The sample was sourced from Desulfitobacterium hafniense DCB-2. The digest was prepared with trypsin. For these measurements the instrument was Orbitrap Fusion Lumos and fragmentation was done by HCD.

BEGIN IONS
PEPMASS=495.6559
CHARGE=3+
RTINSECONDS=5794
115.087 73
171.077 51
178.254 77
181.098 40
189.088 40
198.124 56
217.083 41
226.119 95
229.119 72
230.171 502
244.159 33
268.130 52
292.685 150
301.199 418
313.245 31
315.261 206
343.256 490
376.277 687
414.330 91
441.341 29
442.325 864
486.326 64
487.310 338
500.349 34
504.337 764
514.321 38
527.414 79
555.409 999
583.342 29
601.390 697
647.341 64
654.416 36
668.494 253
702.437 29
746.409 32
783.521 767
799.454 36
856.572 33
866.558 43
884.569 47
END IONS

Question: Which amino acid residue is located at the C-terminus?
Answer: Residue: lysine (K).

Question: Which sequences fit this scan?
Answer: [TMT6plex]-IVLLDTPQK[TMT6plex], probability 99%

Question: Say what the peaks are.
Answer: 555.409 (b3) | 442.325 (b2) | 783.521 (b5) | 504.337 (y2) | 601.390 (y3) | 376.277 (y1) | 230.171 (intact tag) | 343.256 (b1) | 301.199 (y3++) | 487.310 (y2-NH3) | 668.494 (b4) | 315.261 (a1) | 292.685 (y3-NH3++) | 226.119 (int. PQ) | 414.330 (a2) | 527.414 (a3) | 229.119 (int. LD) | 486.326 (y2-H2O) | 198.124 (int. PQ-CO) | 884.569 (b6) | 866.558 (b6-H2O) | 217.083 (int. DT) | 189.088 (int. DT-CO) | 799.454 (y5-H2O) | 244.159 (y2-NH3++) | 856.572 (a6) | 702.437 (y4)

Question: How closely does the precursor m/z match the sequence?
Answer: The m/z should be 495.6533 in theory, so the error is +5.3 ppm.

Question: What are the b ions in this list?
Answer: b1, b2, b3, b4, b5 and b6.

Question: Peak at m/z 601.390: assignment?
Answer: m/z 601.390 is identified as y3, representing the last 3 residues (PQK), charge 1+.